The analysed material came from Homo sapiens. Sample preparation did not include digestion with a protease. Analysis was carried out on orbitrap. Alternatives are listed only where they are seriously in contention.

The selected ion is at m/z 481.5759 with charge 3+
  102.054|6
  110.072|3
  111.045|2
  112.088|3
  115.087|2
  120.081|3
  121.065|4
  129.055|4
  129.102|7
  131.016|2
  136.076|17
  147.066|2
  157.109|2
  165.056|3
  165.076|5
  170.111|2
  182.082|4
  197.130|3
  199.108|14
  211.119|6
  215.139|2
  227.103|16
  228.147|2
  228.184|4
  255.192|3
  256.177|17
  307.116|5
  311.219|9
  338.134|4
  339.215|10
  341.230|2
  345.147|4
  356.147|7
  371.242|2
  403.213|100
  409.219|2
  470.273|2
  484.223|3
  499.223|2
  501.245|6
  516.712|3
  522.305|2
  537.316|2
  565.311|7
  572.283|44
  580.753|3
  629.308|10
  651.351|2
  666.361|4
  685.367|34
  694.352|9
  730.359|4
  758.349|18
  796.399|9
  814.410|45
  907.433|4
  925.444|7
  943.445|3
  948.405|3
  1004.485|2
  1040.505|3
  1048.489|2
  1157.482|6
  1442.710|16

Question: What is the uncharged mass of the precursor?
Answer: Mass (neutral) 1441.706 Da, computed as (m/z − 1.00728) × 3.

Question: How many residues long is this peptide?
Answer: Residues: 11.

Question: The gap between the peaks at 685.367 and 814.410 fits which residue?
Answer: The step is 129.043; glutamate (E) has residue mass 129.043 and matches it.

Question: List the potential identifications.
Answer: {"RVM(ox)PEEIARYY": 0.99}

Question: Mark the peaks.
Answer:
ion	m/z
imm(E)	102.054
imm(R-NH3)	112.088
b2-NH3²⁺	120.081
imm(Y)	136.076
y1	182.082
internal PE-CO	199.108
internal PE	227.103
internal AR	228.147
a2	228.184
b2	256.177
internal PEE-H2O	338.134
b3-CH4SO	339.215
internal IAR	341.230
y2	345.147
internal PEE	356.147
b3	403.213
internal EIAR	470.273
y3-NH3	484.223
y3	501.245
b5-CH4SO	565.311
y4	572.283
b5	629.308
y5	685.367
b6-CH4SO	694.352
a6	730.359
b6	758.349
y6-H2O	796.399
y6	814.410
b8-NH3	925.444
y7	943.445
y8	1040.505
precursor	1442.710